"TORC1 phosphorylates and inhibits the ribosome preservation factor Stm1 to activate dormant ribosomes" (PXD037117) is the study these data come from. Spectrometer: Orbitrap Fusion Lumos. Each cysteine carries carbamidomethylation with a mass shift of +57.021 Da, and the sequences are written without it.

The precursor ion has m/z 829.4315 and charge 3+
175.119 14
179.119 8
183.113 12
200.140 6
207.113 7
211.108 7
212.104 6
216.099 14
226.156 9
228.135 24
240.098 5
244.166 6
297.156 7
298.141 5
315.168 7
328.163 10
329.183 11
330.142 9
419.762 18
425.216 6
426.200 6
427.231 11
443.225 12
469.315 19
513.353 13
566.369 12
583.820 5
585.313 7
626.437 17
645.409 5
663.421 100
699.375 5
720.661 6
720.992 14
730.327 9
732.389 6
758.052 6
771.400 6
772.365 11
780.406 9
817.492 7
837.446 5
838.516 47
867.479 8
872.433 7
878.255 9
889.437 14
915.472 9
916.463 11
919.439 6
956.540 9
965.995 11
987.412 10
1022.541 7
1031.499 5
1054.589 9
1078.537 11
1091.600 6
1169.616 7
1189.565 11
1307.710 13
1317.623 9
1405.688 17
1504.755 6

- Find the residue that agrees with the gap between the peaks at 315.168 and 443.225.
  Observed 128.057, residue mass 128.059, matched to glutamine (Q).

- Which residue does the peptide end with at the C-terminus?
  K (lysine).

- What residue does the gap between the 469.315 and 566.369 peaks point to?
  A residue mass of 97.053, that of proline (P), matches the observed gap of 97.054.

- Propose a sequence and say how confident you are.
  INSQLVAQQVAQQYAT(ph)PPPPKK
Conf.: probable, 95%

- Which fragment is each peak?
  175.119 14 n/a
179.119 8 n/a
183.113 12 n/a
200.140 6 a2
207.113 7 n/a
211.108 7 b2-NH3
212.104 6 n/a
216.099 14 internal SQ
226.156 9 internal PK
228.135 24 b2
240.098 5 n/a
244.166 6 n/a
297.156 7 b3-H2O
298.141 5 b3-NH3
315.168 7 b3
328.163 10 internal AQQ
329.183 11 internal SQL
330.142 9 internal NSQ
419.762 18 n/a
425.216 6 b4-H2O
426.200 6 b4-NH3
427.231 11 internal VAQQ
443.225 12 b4
469.315 19 y4
513.353 13 n/a
566.369 12 y5
583.820 5 n/a
585.313 7 n/a
626.437 17 n/a
645.409 5 n/a
663.421 100 y6
699.375 5 n/a
720.661 6 n/a
720.992 14 n/a
730.327 9 n/a
732.389 6 n/a
758.052 6 n/a
771.400 6 n/a
772.365 11 n/a
780.406 9 n/a
817.492 7 y8-H3PO4
837.446 5 b8-NH3
838.516 47 n/a
867.479 8 y16-H3PO4++
872.433 7 y15-NH3++
878.255 9 n/a
889.437 14 n/a
915.472 9 y8
916.463 11 y16++
919.439 6 n/a
956.540 9 n/a
965.995 11 y17++
987.412 10 n/a
1022.541 7 y18++
1031.499 5 n/a
1054.589 9 n/a
1078.537 11 y9
1091.600 6 n/a
1169.616 7 n/a
1189.565 11 y10-NH3
1307.710 13 y12-H3PO4
1317.623 9 y11-NH3
1405.688 17 y12
1504.755 6 y13